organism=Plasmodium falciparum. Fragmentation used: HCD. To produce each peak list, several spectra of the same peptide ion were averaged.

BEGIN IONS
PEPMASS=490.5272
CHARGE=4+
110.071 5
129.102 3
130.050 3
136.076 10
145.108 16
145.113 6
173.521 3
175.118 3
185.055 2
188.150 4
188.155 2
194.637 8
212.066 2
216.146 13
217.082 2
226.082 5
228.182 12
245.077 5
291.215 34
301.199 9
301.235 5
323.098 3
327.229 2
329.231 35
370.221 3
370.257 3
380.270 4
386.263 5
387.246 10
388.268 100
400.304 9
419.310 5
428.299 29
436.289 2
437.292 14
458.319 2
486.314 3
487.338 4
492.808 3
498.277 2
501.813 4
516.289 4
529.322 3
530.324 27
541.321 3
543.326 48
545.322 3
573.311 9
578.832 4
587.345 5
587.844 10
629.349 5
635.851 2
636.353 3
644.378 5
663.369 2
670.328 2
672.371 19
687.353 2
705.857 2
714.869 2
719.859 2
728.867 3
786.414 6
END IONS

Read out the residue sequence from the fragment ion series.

The precursor m/z of 490.5272 at charge 4+ translates to a neutral mass of 1958.080 Da.

The y-ion series, read from the C-terminus, with a start of 19.018 (water plus a proton):
y1 291.215: +272.197 = K(+144.10)
y2 388.268: +97.053 = P
y3 487.338: +99.070 = V
From the final y ion to the full peptide (MH+): 1471.75 = an open gap

The b series goes from the N-terminus, and its starting value is a proton (1.007):
b1 216.146: +215.139 = A with the terminal +144.10
b2 329.231: +113.085 = L/I
b3 428.299: +99.068 = V
b4 543.326: +115.027 = D
b5 672.371: +129.045 = E
b6 786.414: +114.043 = N

Across the two ladders, b 786.414 to the complement of y 487.338: 686.34 = an open gap

From these steps alone: [iTRAQ4plex]-ALVDEN[686.34]VPK[iTRAQ4plex]. L stands for leucine or isoleucine, which have the same mass.

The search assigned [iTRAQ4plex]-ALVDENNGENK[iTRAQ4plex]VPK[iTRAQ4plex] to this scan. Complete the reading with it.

NGENK[iTRAQ4plex] weighs 686.347, for the gap of 686.34.
Its calculated mass is 1958.080 Da, and the precursor gives 1958.080.

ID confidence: very strong
Explained peaks: 145.108: cleaved tag | 188.150: a1 | 194.637: y2++ | 216.146: b1 | 217.082: internal DE-CO | 245.077: internal DE | 291.215: y1 | 301.235: a2 | 329.231: b2 | 370.257: y2-H2O | 380.270: y4++ | 387.246: internal NK[iTRAQ4plex] | 388.268: y2 | 400.304: a3 | 428.299: b3 | 437.292: y5++ | 486.314: internal NK[iTRAQ4plex]V | 487.338: y3 | 492.808: y6-H2O++ | 498.277: internal ENK[iTRAQ4plex]-H2O | 501.813: y6++ | 516.289: internal ENK[iTRAQ4plex] | 530.324: y7++ | 543.326: b4 | 573.311: internal GENK[iTRAQ4plex] | 578.832: y8-NH3++ | 587.345: y8++ | 635.851: y9-NH3++ | 636.353: y9-NH3++ iso1 | 644.378: a5 | 672.371: b5 | 786.414: b6